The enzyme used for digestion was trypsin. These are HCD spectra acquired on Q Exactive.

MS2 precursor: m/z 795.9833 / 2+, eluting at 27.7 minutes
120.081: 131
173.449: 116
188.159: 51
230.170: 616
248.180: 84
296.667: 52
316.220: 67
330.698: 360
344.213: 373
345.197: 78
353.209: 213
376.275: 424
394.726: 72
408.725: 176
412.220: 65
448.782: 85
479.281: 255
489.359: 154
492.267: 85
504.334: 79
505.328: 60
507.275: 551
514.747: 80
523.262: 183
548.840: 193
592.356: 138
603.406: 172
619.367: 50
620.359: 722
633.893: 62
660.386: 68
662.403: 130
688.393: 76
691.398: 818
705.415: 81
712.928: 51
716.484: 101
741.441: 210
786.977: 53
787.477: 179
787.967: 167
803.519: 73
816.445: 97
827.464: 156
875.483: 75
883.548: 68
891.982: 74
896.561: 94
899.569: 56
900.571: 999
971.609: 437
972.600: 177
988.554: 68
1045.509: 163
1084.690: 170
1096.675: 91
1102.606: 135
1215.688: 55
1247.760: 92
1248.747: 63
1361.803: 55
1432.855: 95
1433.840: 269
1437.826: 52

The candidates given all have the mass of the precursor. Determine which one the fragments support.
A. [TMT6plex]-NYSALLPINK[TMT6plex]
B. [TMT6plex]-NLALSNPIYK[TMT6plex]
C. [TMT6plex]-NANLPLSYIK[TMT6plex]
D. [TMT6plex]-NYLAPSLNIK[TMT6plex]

D
b and y ion matches: 8 for A, 4 for B, 6 for C and 17 for D.

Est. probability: 0.99
Assigned peaks: cleaved tag = 230.170, a1 = 316.220, b1 = 344.213, y1 = 376.275, internal-PSLN = 412.220, a2 = 479.281, y2 = 489.359, b2 = 507.275, a3 = 592.356, y3 = 603.406, b3 = 620.359, b4 = 691.398, y4 = 716.484, precursor-18^2 = 786.977, precursor-17^2 = 787.477, y5 = 803.519, b6 = 875.483, y6-17 = 883.548, y6 = 900.571, y7 = 971.609, b7 = 988.554, y8 = 1084.690, b8 = 1102.606, b9 = 1215.688, y9 = 1247.760